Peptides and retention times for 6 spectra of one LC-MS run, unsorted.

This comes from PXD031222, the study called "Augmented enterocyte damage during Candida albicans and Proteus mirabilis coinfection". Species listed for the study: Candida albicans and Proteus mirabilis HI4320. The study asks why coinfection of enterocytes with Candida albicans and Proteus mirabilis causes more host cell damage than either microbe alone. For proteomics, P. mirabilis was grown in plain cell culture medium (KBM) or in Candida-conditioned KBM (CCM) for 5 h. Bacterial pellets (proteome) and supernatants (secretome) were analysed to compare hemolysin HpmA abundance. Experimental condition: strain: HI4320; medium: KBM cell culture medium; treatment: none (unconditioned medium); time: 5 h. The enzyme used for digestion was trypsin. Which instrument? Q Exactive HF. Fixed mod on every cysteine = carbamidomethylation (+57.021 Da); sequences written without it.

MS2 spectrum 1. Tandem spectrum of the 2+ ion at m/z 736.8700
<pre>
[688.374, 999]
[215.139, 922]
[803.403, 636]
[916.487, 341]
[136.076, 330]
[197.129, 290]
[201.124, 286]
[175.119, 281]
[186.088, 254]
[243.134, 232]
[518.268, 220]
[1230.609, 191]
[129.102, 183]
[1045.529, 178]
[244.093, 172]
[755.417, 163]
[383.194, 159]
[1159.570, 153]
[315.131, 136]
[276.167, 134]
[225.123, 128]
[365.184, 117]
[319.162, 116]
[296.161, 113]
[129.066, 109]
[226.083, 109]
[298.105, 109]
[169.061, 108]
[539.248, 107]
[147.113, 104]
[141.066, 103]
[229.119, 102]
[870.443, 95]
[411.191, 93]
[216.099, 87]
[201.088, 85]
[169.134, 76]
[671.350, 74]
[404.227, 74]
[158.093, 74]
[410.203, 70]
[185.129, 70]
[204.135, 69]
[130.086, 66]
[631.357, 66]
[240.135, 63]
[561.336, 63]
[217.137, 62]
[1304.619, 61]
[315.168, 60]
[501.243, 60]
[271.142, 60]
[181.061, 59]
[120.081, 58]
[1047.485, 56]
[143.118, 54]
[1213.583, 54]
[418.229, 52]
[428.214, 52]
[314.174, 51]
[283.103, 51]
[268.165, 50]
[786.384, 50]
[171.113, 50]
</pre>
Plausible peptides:
1. EIANELDGLNQTR (0.99)
What each peak is:
<pre>
[688.374, 999] [y6]
[215.139, 922] [a2]
[803.403, 636] [y7]
[916.487, 341] [y8]
[136.076, 330] [?]
[197.129, 290] [?]
[201.124, 286] [internal LD-CO]
[175.119, 281] [y1]
[186.088, 254] [internal AN]
[243.134, 232] [b2]
[518.268, 220] [y4]
[1230.609, 191] [y11]
[129.102, 183] [?]
[1045.529, 178] [y9]
[244.093, 172] [internal NE]
[755.417, 163] [?]
[383.194, 159] [?]
[1159.570, 153] [y10]
[315.131, 136] [internal ANE]
[276.167, 134] [y2]
[225.123, 128] [b2-H2O]
[365.184, 117] [?]
[319.162, 116] [?]
[296.161, 113] [b3-H2O]
[129.066, 109] [?]
[226.083, 109] [internal NE-H2O]
[298.105, 109] [?]
[169.061, 108] [?]
[539.248, 107] [b5-H2O]
[147.113, 104] [?]
[141.066, 103] [?]
[229.119, 102] [internal LD]
[870.443, 95] [?]
[411.191, 93] [b4-NH3]
[216.099, 87] [internal NE-CO]
[201.088, 85] [?]
[169.134, 76] [?]
[671.350, 74] [y6-NH3]
[404.227, 74] [y3]
[158.093, 74] [y1-NH3]
[410.203, 70] [b4-H2O]
[185.129, 70] [internal IA]
[204.135, 69] [?]
[130.086, 66] [?]
[631.357, 66] [y5]
[240.135, 63] [?]
[561.336, 63] [?]
[217.137, 62] [?]
[1304.619, 61] [?]
[315.168, 60] [?]
[501.243, 60] [y4-NH3]
[271.142, 60] [?]
[181.061, 59] [?]
[120.081, 58] [?]
[1047.485, 56] [?]
[143.118, 54] [internal GL-CO]
[1213.583, 54] [y11-NH3]
[418.229, 52] [?]
[428.214, 52] [b4]
[314.174, 51] [b3]
[283.103, 51] [?]
[268.165, 50] [?]
[786.384, 50] [?]
[171.113, 50] [internal GL]
</pre>
Eluted at 62.0 min

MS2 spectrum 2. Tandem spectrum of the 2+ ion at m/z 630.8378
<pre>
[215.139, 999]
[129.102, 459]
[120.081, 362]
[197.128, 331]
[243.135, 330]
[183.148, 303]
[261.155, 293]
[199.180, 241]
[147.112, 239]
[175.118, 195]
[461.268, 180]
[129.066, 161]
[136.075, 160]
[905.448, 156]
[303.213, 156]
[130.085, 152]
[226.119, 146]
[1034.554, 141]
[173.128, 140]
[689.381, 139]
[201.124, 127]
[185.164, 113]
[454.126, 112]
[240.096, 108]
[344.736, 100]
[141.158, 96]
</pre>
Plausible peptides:
1. EIISELDSLNK (0.99)
What each peak is:
<pre>
[215.139, 999] [a2]
[129.102, 459] [y1-H2O]
[120.081, 362] [?]
[197.128, 331] [?]
[243.135, 330] [b2]
[183.148, 303] [?]
[261.155, 293] [y2]
[199.180, 241] [?]
[147.112, 239] [y1]
[175.118, 195] [?]
[461.268, 180] [y4]
[129.066, 161] [?]
[136.075, 160] [?]
[905.448, 156] [y8]
[303.213, 156] [?]
[130.085, 152] [y1-NH3]
[226.119, 146] [?]
[1034.554, 141] [?]
[173.128, 140] [internal IS-CO]
[689.381, 139] [y6]
[201.124, 127] [internal IS]
[185.164, 113] [?]
[454.126, 112] [?]
[240.096, 108] [?]
[344.736, 100] [?]
[141.158, 96] [?]
</pre>
Eluted at 86.1 min

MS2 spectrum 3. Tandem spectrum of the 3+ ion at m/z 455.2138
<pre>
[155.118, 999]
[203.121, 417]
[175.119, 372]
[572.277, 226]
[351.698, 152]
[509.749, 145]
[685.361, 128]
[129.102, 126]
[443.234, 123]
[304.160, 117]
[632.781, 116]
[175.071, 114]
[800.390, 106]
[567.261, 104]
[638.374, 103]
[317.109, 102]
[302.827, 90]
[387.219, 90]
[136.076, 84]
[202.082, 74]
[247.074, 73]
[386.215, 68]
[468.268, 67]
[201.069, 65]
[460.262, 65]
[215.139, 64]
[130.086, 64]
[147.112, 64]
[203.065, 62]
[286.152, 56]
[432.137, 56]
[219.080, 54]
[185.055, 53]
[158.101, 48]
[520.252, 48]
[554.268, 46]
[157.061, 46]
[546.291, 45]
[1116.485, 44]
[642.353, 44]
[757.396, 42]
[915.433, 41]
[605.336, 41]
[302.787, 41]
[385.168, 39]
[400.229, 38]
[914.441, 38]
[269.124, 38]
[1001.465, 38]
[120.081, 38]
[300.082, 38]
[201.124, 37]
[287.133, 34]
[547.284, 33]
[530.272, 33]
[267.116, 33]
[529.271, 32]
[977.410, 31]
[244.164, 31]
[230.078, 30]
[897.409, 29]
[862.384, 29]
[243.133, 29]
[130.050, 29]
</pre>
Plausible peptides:
1. VMDSNDLERER (0.99)
What each peak is:
<pre>
[155.118, 999] [?]
[203.121, 417] [a2]
[175.119, 372] [y1]
[572.277, 226] [y4-NH3]
[351.698, 152] [y5++]
[509.749, 145] [y8++]
[685.361, 128] [y5-NH3]
[129.102, 126] [?]
[443.234, 123] [y3-NH3]
[304.160, 117] [y2]
[632.781, 116] [y10++]
[175.071, 114] [?]
[800.390, 106] [y6-NH3]
[567.261, 104] [y9++]
[638.374, 103] [?]
[317.109, 102] [internal DSN]
[302.827, 90] [?]
[387.219, 90] [?]
[136.076, 84] [?]
[202.082, 74] [?]
[247.074, 73] [?]
[386.215, 68] [?]
[468.268, 67] [?]
[201.069, 65] [?]
[460.262, 65] [y3]
[215.139, 64] [?]
[130.086, 64] [?]
[147.112, 64] [?]
[203.065, 62] [?]
[286.152, 56] [y2-H2O]
[432.137, 56] [internal DSND]
[219.080, 54] [?]
[185.055, 53] [?]
[158.101, 48] [?]
[520.252, 48] [?]
[554.268, 46] [?]
[157.061, 46] [?]
[546.291, 45] [?]
[1116.485, 44] [y9-NH3]
[642.353, 44] [?]
[757.396, 42] [?]
[915.433, 41] [?]
[605.336, 41] [?]
[302.787, 41] [?]
[385.168, 39] [?]
[400.229, 38] [?]
[914.441, 38] [?]
[269.124, 38] [?]
[1001.465, 38] [y8-NH3]
[120.081, 38] [?]
[300.082, 38] [?]
[201.124, 37] [?]
[287.133, 34] [y2-NH3]
[547.284, 33] [?]
[530.272, 33] [?]
[267.116, 33] [?]
[529.271, 32] [?]
[977.410, 31] [?]
[244.164, 31] [?]
[230.078, 30] [?]
[897.409, 29] [?]
[862.384, 29] [?]
[243.133, 29] [?]
[130.050, 29] [?]
</pre>
Eluted at 22.2 min

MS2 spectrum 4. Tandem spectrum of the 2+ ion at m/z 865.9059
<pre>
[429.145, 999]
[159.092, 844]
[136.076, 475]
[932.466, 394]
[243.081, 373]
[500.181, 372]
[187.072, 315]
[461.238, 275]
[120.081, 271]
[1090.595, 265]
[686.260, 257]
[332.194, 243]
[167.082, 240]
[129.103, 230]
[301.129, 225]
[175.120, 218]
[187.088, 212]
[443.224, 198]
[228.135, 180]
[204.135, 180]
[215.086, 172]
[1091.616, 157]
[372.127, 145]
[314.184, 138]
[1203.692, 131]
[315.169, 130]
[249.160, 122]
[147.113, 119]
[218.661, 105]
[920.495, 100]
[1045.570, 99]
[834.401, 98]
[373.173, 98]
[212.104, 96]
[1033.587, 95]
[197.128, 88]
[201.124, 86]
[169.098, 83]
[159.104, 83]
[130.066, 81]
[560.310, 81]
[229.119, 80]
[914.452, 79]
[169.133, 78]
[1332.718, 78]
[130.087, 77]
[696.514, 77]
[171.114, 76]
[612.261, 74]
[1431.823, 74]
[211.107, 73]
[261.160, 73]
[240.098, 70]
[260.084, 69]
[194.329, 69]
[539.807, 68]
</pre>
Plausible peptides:
1. [Gln->pyro-Glu]-QMEGAWLGSDLVEQGK (0.99)
What each peak is:
<pre>
[429.145, 999] [b4]
[159.092, 844] [imm(W)]
[136.076, 475] [?]
[932.466, 394] [y9]
[243.081, 373] [b2]
[500.181, 372] [b5]
[187.072, 315] [internal EG]
[461.238, 275] [y4]
[120.081, 271] [?]
[1090.595, 265] [?]
[686.260, 257] [b6]
[332.194, 243] [y3]
[167.082, 240] [?]
[129.103, 230] [y1-H2O]
[301.129, 225] [?]
[175.120, 218] [?]
[187.088, 212] [?]
[443.224, 198] [y4-H2O]
[228.135, 180] [?]
[204.135, 180] [y2]
[215.086, 172] [a2]
[1091.616, 157] [?]
[372.127, 145] [b3]
[314.184, 138] [y3-H2O]
[1203.692, 131] [?]
[315.169, 130] [y3-NH3]
[249.160, 122] [?]
[147.113, 119] [y1]
[218.661, 105] [?]
[920.495, 100] [?]
[1045.570, 99] [y10]
[834.401, 98] [?]
[373.173, 98] [internal LGSD]
[212.104, 96] [?]
[1033.587, 95] [?]
[197.128, 88] [?]
[201.124, 86] [internal DL-CO]
[169.098, 83] [?]
[159.104, 83] [?]
[130.066, 81] [?]
[560.310, 81] [y5]
[229.119, 80] [internal DL]
[914.452, 79] [y9-H2O]
[169.133, 78] [?]
[1332.718, 78] [?]
[130.087, 77] [y1-NH3]
[696.514, 77] [?]
[171.114, 76] [internal LG]
[612.261, 74] [?]
[1431.823, 74] [?]
[211.107, 73] [?]
[261.160, 73] [?]
[240.098, 70] [?]
[260.084, 69] [?]
[194.329, 69] [?]
[539.807, 68] [?]
</pre>
Another precursor seems to contribute: GGWVELGLNQINYLR, charge 2, m/z 866.46; its peaks: y1 175.120, b3 301.129, y7 920.495, y8 1033.587, y10 1203.692
Eluted at 156.3 min

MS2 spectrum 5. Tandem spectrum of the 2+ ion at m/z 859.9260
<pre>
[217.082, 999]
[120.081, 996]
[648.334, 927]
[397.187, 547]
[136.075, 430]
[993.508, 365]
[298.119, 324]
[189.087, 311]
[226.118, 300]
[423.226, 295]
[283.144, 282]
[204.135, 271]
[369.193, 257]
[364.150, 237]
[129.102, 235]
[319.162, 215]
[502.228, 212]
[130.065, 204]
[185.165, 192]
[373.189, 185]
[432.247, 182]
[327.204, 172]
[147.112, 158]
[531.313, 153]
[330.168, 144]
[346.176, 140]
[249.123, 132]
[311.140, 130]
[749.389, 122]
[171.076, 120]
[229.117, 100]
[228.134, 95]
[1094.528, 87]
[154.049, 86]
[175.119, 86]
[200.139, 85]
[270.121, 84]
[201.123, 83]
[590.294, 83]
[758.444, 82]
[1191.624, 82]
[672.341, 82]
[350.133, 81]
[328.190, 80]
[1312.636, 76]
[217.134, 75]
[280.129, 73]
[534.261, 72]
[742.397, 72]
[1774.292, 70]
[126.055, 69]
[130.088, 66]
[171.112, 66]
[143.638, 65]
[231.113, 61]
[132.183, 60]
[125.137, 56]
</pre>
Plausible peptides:
1. [Gln->pyro-Glu]-QWVIDTPFTPQFEK (0.99)
What each peak is:
<pre>
[217.082, 999] [?]
[120.081, 996] [imm(F)]
[648.334, 927] [y5]
[397.187, 547] [b3]
[136.075, 430] [?]
[993.508, 365] [y8]
[298.119, 324] [b2]
[189.087, 311] [?]
[226.118, 300] [?]
[423.226, 295] [y3]
[283.144, 282] [?]
[204.135, 271] [?]
[369.193, 257] [a3]
[364.150, 237] [?]
[129.102, 235] [y1-H2O]
[319.162, 215] [?]
[502.228, 212] [internal PQFE]
[130.065, 204] [?]
[185.165, 192] [?]
[373.189, 185] [internal PQF]
[432.247, 182] [?]
[327.204, 172] [?]
[147.112, 158] [y1]
[531.313, 153] [?]
[330.168, 144] [internal IDT]
[346.176, 140] [internal TPF]
[249.123, 132] [?]
[311.140, 130] [?]
[749.389, 122] [y6]
[171.076, 120] [?]
[229.117, 100] [?]
[228.134, 95] [?]
[1094.528, 87] [?]
[154.049, 86] [?]
[175.119, 86] [?]
[200.139, 85] [?]
[270.121, 84] [a2]
[201.123, 83] [?]
[590.294, 83] [?]
[758.444, 82] [?]
[1191.624, 82] [?]
[672.341, 82] [?]
[350.133, 81] [?]
[328.190, 80] [internal VID]
[1312.636, 76] [?]
[217.134, 75] [?]
[280.129, 73] [?]
[534.261, 72] [y4-NH3]
[742.397, 72] [?]
[1774.292, 70] [?]
[126.055, 69] [?]
[130.088, 66] [y1-NH3]
[171.112, 66] [?]
[143.638, 65] [?]
[231.113, 61] [?]
[132.183, 60] [?]
[125.137, 56] [?]
</pre>
Another precursor seems to contribute: SEFYADFVNLVIDGK, charge 2, m/z 858.93; its peaks: y2 204.135, b2 217.082, y3 319.162, b3 364.150, y4 432.247, y5 531.313, y7 758.444
Eluted at 172.6 min

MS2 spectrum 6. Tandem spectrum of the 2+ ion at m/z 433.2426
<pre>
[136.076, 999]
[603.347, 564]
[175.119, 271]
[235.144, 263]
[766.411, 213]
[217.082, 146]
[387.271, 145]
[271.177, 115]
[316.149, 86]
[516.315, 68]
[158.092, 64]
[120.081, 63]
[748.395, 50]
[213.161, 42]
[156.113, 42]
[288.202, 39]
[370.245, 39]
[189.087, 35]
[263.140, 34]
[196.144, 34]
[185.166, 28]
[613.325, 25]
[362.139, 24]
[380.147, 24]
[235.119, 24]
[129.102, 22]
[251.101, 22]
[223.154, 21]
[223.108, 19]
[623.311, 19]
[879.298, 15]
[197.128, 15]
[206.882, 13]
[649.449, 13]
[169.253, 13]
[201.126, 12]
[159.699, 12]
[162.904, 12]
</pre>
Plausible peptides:
1. VYSEVLR (0.99)
What each peak is:
<pre>
[136.076, 999] [imm(Y)]
[603.347, 564] [y5]
[175.119, 271] [y1]
[235.144, 263] [a2]
[766.411, 213] [y6]
[217.082, 146] [internal SE]
[387.271, 145] [y3]
[271.177, 115] [y2-NH3]
[316.149, 86] [internal SEV]
[516.315, 68] [y4]
[158.092, 64] [y1-NH3]
[120.081, 63] [?]
[748.395, 50] [y6-H2O]
[213.161, 42] [internal VL]
[156.113, 42] [?]
[288.202, 39] [y2]
[370.245, 39] [y3-NH3]
[189.087, 35] [internal SE-CO]
[263.140, 34] [b2]
[196.144, 34] [?]
[185.166, 28] [internal VL-CO]
[613.325, 25] [?]
[362.139, 24] [?]
[380.147, 24] [internal YSE]
[235.119, 24] [?]
[129.102, 22] [?]
[251.101, 22] [internal YS]
[223.154, 21] [?]
[223.108, 19] [internal YS-CO]
[623.311, 19] [?]
[879.298, 15] [?]
[197.128, 15] [?]
[206.882, 13] [?]
[649.449, 13] [?]
[169.253, 13] [?]
[201.126, 12] [?]
[159.699, 12] [?]
[162.904, 12] [?]
</pre>
Eluted at 28.8 min